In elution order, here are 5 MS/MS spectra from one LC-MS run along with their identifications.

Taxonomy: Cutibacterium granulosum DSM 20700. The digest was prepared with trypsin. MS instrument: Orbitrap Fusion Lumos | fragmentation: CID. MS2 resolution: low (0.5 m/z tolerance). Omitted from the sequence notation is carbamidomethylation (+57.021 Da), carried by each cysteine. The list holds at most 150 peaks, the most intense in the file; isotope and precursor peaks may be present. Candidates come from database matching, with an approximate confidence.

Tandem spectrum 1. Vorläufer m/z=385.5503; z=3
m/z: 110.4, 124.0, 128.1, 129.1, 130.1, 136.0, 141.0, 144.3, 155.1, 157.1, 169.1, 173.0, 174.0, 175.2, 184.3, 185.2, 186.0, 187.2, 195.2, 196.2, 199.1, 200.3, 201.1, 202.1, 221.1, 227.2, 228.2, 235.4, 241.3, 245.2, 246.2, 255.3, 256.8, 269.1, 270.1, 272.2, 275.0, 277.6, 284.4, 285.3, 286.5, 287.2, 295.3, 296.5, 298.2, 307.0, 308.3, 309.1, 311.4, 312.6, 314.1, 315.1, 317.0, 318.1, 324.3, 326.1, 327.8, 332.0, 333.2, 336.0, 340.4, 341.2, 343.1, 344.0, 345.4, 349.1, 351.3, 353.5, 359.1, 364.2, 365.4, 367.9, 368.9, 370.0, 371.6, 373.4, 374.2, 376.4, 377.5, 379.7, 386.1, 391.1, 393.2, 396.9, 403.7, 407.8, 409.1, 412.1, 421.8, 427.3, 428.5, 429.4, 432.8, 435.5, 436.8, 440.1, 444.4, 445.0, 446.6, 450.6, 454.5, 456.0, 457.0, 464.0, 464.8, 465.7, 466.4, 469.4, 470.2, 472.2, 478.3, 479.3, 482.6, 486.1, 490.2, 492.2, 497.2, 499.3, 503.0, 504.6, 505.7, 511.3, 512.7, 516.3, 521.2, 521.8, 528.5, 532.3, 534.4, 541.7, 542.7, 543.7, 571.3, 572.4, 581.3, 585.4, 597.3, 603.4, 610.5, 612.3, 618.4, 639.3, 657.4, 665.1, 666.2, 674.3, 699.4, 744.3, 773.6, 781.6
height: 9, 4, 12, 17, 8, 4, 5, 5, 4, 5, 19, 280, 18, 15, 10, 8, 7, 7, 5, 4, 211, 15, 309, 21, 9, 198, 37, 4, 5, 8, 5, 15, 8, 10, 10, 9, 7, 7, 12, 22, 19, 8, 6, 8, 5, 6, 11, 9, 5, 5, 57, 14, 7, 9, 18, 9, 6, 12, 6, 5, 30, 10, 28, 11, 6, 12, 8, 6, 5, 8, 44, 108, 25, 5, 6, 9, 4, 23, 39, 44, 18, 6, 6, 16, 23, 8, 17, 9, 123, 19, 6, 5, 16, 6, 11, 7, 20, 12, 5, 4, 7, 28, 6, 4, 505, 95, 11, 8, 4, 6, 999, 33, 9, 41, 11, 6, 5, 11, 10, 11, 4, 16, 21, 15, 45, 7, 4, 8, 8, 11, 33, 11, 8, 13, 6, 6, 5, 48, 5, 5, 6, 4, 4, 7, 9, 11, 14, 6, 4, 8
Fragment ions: 464.8 y8²⁺; 521.2 y9²⁺; 227.2 b2; 340.4 b3; 199.1 a2; 379.7 parent-H2O³⁺
Best match: IILAEVM[Oxidation]GHR
P(correct): 98%
Species: Cutibacterium granulosum | Order not shown by the fragments: A4-R10

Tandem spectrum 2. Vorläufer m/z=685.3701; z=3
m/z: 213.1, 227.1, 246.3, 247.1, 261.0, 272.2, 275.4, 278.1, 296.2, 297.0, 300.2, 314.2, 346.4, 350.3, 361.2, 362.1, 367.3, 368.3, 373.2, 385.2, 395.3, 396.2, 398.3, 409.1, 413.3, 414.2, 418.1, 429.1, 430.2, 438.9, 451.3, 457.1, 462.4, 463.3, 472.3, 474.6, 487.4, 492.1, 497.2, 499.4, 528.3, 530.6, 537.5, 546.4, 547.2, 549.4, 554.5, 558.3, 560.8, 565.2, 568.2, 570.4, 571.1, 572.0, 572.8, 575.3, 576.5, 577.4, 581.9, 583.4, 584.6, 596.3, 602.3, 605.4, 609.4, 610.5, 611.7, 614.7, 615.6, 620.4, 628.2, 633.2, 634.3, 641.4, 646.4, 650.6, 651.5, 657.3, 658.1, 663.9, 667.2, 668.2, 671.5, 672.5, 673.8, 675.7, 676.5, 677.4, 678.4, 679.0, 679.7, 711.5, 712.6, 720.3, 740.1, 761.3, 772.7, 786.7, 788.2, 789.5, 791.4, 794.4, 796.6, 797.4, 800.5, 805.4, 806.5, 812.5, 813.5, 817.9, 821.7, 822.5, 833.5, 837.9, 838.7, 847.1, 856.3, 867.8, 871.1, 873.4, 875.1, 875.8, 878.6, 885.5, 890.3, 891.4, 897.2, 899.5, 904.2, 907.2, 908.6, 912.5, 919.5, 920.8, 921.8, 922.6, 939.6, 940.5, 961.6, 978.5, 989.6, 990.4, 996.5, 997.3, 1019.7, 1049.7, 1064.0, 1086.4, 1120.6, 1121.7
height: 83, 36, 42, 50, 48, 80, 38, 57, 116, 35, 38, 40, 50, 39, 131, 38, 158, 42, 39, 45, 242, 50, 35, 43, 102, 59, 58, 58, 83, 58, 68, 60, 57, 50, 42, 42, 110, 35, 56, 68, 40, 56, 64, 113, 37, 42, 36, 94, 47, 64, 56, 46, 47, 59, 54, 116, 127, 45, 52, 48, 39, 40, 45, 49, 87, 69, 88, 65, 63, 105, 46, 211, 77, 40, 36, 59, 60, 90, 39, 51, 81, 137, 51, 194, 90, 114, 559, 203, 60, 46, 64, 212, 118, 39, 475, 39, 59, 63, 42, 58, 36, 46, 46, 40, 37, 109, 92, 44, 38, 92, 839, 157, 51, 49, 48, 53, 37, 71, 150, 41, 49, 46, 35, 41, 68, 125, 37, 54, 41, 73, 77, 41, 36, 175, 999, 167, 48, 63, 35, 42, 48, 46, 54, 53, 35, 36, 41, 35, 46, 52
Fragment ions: 487.4 y4; 602.3 y5; 711.5 y13²⁺; 740.1 y14²⁺; 821.7 y15²⁺; 871.1 y16²⁺; 921.8 y17²⁺; 213.1 b2; 314.2 b3; 413.3 b4; 576.5 b5; 789.5 b8; 296.2 b3-H2O; 558.3 b5-H2O; 672.5 b7-H2O; 395.3 b4-H2O or b8²⁺; 633.2 b6 or y11²⁺; 577.4 b5 M+1
Best match: VLTVYGGVGYDSQIDALKR
P(correct): 90%
Species: Cutibacterium granulosum | Order not shown by the fragments: V1-L2, G7-V8, G9-I14, A16-R19

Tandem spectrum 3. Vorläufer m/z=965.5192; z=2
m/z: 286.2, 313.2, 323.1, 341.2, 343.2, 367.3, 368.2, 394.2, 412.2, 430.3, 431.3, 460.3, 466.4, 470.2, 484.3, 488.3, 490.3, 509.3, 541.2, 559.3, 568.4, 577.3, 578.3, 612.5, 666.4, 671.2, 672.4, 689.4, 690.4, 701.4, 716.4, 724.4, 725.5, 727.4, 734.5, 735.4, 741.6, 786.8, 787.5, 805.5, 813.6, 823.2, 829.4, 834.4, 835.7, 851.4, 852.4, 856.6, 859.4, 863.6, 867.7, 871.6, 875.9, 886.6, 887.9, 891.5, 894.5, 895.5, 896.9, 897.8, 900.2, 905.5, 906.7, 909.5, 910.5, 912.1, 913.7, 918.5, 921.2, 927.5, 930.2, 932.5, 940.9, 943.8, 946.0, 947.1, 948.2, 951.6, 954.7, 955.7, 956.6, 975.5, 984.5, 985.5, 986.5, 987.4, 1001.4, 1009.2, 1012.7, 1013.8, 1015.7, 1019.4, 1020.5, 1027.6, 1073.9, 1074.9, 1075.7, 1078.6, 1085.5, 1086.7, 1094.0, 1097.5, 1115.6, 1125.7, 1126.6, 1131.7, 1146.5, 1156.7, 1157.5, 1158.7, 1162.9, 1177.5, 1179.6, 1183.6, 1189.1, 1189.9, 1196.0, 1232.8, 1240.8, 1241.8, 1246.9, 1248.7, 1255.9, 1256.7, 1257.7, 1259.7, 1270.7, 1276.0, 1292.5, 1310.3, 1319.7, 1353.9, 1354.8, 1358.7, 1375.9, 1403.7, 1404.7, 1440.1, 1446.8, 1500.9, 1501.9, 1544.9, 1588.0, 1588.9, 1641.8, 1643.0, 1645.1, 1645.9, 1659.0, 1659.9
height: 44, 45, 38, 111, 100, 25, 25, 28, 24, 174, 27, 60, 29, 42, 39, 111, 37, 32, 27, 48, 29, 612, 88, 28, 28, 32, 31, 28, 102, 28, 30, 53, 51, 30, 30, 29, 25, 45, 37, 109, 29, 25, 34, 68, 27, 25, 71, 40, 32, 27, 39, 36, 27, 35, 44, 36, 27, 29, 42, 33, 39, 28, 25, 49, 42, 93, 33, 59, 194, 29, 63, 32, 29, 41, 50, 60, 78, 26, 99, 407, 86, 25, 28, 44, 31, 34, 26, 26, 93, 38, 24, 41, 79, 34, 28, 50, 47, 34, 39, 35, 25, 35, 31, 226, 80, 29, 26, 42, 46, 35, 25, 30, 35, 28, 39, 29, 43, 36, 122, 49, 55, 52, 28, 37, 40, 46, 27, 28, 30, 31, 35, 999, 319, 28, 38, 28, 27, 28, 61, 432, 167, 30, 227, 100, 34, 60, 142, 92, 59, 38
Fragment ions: 286.2 y3; 343.2 y4; 430.3 y5; 577.3 y6; 690.4 y7; 805.5 y8; 918.5 y9; 1446.8 y14; 856.6 b9; 1012.7 b10; 1125.7 b11; 1240.8 b12; 1353.9 b13; 1500.9 b14; 1588.0 b15; 1645.1 b16; 787.5 y8-H2O; 1358.7 y13-NH3; 367.3 b4-H2O; 466.4 b5-H2O; 666.4 b7-H2O; 912.1 b18-H2O²⁺; 921.2 b18²⁺ or y18-H2O²⁺; 431.3 y5 M+1; 578.3 y6 M+1; 1013.8 b10 M+1; 1126.6 b11 M+1; 1241.8 b12 M+1; 1354.8 b13 M+1; 1501.9 b14 M+1; 1588.9 b15 M+1; 1645.9 b16 M+1
Best match: AIVTVAEGDRIDIFSGPVA
P(correct): 99%
Species: Cutibacterium granulosum | Order not shown by the fragments: A1-V5, A6-D9, P17-A19

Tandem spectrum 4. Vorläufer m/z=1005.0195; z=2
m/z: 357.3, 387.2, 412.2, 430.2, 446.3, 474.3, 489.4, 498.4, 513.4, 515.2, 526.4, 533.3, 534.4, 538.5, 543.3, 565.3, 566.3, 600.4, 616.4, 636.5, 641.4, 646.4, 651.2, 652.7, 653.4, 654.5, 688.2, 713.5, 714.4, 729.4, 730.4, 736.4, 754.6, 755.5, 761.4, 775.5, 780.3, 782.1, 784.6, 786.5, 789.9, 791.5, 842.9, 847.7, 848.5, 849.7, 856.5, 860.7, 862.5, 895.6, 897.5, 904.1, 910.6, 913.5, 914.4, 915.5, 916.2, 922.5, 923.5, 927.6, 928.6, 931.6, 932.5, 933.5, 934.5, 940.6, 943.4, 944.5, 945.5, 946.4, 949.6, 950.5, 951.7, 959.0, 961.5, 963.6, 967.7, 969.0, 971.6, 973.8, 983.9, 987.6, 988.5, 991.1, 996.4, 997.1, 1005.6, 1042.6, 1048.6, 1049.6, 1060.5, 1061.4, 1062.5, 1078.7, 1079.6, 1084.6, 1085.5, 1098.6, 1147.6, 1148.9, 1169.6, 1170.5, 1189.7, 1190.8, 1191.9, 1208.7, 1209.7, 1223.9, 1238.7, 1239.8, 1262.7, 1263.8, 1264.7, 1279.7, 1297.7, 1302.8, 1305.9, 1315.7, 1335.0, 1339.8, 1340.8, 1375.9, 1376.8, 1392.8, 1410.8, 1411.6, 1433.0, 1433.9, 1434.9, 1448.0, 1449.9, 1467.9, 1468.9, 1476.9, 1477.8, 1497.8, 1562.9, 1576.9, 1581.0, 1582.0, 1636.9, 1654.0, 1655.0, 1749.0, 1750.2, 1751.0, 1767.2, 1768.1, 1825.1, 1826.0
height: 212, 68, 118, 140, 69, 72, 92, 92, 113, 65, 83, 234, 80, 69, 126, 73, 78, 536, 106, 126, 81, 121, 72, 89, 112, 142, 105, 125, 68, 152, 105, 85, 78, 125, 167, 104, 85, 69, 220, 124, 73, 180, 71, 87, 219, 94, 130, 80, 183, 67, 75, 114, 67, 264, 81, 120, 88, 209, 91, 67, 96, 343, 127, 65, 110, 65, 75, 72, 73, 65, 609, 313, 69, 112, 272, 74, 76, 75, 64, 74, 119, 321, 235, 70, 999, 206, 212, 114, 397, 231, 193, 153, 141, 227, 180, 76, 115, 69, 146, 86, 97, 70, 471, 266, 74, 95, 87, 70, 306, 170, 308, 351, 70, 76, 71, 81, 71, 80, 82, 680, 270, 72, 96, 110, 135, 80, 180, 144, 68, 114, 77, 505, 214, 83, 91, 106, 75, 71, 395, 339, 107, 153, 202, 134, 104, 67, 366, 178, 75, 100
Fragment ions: 446.3 y4; 533.3 y5; 646.4 y6; 761.4 y7; 848.5 y8; 949.6 y9; 1048.6 y10; 1147.6 y11; 1262.7 y12; 1375.9 y13; 1576.9 y16; 862.5 b9; 961.5 b10; 1060.5 b11; 1476.9 b15; 616.4 b7-H2O; 729.4 b8-H2O; 1042.6 b11-H2O; 996.4 parent-H2O²⁺; 534.4 y5 M+1; 849.7 y8 M+1; 950.5 y9 M+1; 1049.6 y10 M+1; 1061.4 b11 M+1; 1477.8 b15 M+1
Best match: GFLDGSGIDVVTSDISLTGR
P(correct): 99%
Species: Cutibacterium granulosum | Order not shown by the fragments: G1-D4, G5-G7, L17-R20

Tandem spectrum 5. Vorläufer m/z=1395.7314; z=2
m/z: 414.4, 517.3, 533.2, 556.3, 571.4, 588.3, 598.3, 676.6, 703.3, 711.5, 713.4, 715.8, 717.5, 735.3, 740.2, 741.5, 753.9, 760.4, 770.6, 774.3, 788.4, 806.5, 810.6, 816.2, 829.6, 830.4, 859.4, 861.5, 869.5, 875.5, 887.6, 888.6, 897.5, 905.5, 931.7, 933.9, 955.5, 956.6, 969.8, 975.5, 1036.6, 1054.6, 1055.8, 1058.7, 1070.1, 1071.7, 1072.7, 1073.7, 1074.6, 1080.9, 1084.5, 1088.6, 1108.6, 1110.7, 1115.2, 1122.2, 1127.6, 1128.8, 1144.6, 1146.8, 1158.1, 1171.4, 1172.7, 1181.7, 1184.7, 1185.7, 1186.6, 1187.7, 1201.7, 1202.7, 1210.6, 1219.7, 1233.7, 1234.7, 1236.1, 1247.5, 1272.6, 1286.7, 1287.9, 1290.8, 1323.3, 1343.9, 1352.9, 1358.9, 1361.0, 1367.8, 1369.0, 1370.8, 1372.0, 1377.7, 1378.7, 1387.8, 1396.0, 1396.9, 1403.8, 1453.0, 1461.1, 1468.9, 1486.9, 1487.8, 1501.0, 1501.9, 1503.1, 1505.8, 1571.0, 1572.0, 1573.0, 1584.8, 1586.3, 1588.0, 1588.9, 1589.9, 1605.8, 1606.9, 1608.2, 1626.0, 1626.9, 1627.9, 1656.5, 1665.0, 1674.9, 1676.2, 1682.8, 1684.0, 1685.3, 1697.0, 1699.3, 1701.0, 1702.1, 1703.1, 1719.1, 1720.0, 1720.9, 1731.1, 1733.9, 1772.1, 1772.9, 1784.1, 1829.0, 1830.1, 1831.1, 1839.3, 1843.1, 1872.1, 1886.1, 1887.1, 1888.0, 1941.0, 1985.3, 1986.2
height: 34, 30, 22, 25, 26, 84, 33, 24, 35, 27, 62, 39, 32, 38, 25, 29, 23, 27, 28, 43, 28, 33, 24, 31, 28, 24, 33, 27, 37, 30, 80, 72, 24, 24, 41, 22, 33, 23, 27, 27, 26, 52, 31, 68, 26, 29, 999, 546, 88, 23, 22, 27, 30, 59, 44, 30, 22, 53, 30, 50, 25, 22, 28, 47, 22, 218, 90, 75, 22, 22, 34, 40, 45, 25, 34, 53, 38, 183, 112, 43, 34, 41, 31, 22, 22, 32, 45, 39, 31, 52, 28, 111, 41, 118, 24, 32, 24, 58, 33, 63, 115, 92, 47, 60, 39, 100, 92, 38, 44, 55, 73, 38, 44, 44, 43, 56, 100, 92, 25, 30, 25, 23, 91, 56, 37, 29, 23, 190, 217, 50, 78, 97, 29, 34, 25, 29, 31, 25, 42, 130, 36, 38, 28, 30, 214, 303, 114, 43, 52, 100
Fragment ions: 414.4 y4; 713.4 y7; 975.5 y9; 1072.7 y10; 1185.7 y11; 1286.7 y12; 1387.8 y13; 1501.0 y14; 1572.0 y15; 1701.0 y16; 1829.0 y18; 1886.1 y19; 735.3 b8; 806.5 b9; 905.5 b10; 1219.7 b14; 1403.8 b16; 1605.8 b18; 1719.1 b19; 1054.6 y10-H2O; 717.5 b8-H2O; 788.4 b9-H2O; 887.6 b10-H2O; 1201.7 b14-H2O; 1486.9 b17-H2O; 1055.8 y10-H2O M+1; 1073.7 y10 M+1; 1186.6 y11 M+1; 1287.9 y12 M+1; 1501.9 y14 M+1; 1573.0 y15 M+1; 1606.9 b18 M+1; 1720.0 b19 M+1; 1887.1 y19 M+1
Best match: GTISTFGAAVGGAEAITTLPFDDAIGLPK
P(correct): 99%
Order not shown by the fragments: G1-A8, G12-A13, F21-D22, D23-I25, G26-K29